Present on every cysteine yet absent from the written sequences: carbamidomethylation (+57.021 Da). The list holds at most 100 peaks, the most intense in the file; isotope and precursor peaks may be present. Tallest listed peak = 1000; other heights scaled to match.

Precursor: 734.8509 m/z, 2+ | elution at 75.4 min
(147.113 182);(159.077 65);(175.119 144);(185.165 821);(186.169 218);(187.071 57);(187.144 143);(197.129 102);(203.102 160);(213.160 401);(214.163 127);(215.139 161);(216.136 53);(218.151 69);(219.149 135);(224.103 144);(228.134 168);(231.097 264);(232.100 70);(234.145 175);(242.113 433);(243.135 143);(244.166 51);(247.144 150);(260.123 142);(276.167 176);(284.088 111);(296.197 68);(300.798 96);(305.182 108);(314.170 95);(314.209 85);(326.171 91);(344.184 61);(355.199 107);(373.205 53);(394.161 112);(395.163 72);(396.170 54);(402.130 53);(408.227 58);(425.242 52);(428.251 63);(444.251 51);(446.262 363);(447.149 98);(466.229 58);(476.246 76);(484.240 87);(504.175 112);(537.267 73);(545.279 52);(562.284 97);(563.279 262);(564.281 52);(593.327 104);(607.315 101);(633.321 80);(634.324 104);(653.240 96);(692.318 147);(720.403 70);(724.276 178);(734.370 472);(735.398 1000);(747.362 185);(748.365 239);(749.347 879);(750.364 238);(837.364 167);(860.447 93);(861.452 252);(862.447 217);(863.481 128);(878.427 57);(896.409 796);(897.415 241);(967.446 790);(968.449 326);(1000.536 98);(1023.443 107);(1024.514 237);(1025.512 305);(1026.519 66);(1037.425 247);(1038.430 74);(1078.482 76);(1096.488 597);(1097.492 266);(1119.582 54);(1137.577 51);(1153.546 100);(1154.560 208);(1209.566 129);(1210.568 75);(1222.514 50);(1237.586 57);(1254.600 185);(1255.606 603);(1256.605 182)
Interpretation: ASTLEAFGESAETR [near certain]
Formula: C61H97N17O25; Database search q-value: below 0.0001; Precursor neutral mass: 1467.687 Da; Order not shown by the fragments: A1-S2, A11-E12
Peak identities: 159.077 [b2]; 175.119 [y1]; 242.113 [b3-H2O]; 260.123 [b3]; 276.167 [y2]; 314.170 [internal LEA]; 355.199 [b4-H2O]; 373.205 [b4]; 476.246 [y4]; 484.240 [b5-H2O]; 563.279 [y5]; 564.281 [y5 iso1]; 692.318 [y6]; 749.347 [y7]; 896.409 [y8]; 897.415 [y8 iso1]; 967.446 [y9]; 968.449 [y9 iso1]; 1078.482 [y10-H2O]; 1096.488 [y10]; 1097.492 [y10 iso1]; 1209.566 [y11]; 1210.568 [y11 iso1]
Another precursor seems to contribute: LNLEHIATSSAVSK, charge 2, m/z 735.40; its peaks: 147.113 [y1]; 228.134 [b2]; 234.145 [y2]; 607.315 [b5]; 720.403 [b6]; 863.481 [y9]; 1000.536 [y10]

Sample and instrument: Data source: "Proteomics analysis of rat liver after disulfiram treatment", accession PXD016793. The material is from Rattus norvegicus. Sample conditions: strain: Sprague-Dawley; material: liver; treatment: disulfiram; dose: 100 mg/kg body weight; medium: standard diet; time: 12 weeks. The digest was prepared with trypsin. Recorded with HCD fragmentation (instrument: Q Exactive).